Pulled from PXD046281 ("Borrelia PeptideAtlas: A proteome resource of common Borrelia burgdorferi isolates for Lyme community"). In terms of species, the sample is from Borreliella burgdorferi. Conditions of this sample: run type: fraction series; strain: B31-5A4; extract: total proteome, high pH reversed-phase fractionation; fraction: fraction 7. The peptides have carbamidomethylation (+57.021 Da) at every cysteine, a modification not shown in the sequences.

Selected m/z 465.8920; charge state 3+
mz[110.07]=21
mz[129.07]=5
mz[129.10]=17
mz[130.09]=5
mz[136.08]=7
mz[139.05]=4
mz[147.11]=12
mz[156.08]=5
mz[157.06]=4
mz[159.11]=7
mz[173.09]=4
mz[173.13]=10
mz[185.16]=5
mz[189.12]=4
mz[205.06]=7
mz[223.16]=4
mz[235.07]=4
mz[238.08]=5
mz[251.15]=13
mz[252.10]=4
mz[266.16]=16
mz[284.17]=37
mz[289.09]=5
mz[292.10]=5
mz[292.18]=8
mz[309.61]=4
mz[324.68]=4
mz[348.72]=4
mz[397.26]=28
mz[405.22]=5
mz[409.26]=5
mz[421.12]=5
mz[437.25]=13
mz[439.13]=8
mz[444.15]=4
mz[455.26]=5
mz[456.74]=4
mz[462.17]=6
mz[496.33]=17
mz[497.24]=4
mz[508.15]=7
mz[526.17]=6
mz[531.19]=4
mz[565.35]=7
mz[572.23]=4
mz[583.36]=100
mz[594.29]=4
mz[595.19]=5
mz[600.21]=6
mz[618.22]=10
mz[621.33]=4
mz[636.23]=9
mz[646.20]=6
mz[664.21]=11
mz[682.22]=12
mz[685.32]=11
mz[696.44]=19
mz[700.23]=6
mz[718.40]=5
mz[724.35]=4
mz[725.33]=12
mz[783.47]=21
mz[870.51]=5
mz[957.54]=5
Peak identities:
147.11: y1
284.17: y2
397.26: y3
496.33: y4
583.36: y5
292.18: y5²⁺
696.44: y6
348.72: y6²⁺
783.47: y7
870.51: y8
957.54: y9
205.06: b2
292.10: b3
439.13: b4
526.17: b5
700.23: b7
129.10: y1-H2O
130.09: y1-NH3
266.16: y2-H2O
565.35: y5-H2O
421.12: b4-H2O
462.17: b5-CH4SO
508.15: b5-H2O
595.19: b6-H2O
636.23: b7-CH4SO
682.22: b7-H2O
223.16: internal LH-CO
235.07: internal SM[Oxidation]
251.15: internal LH
437.25: internal SVLH
110.07: H immonium
First choice: M[Oxidation]GSM[Oxidation]SSSISVLHK - 99%
Formula: C56H98N16O21S2 | Theoretical neutral mass: 1394.6534 Da | Precursor mass error: +0.6 ppm | Bond coverage: 11 of 12 | Neutral mass: 1394.654 Da